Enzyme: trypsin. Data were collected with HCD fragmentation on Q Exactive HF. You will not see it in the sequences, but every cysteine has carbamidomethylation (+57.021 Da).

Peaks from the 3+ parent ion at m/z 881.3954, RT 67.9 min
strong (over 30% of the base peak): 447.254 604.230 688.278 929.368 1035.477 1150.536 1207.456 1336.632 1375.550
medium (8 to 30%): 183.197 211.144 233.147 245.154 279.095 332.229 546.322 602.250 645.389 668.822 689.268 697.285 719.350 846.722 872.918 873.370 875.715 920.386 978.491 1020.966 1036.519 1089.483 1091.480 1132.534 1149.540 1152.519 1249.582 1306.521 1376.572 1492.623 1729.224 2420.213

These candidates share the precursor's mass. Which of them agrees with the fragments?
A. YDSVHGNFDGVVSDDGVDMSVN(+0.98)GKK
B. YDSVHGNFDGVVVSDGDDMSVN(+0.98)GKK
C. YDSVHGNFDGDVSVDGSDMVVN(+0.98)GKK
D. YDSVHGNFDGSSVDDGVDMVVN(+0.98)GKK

Answer: C

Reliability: probable
Annotation: {"b2": 279.10, "y3": 332.23, "y4": 447.25, "y5": 546.32, "b5": 602.25, "b11^2+": 604.23, "y6": 645.39, "y13^2+": 668.82, "b13-H2O^2+": 688.28, "b13^2+": 697.29, "precursor-NH3^3+": 875.72, "b8": 920.39, "y9": 978.49, "y20^2+": 1020.97, "y21^2+": 1089.48, "y11-H2O": 1132.53, "y11": 1150.54, "b11": 1207.46, "b12": 1306.52, "y13": 1336.63, "b13-H2O": 1375.55, "b14": 1492.62}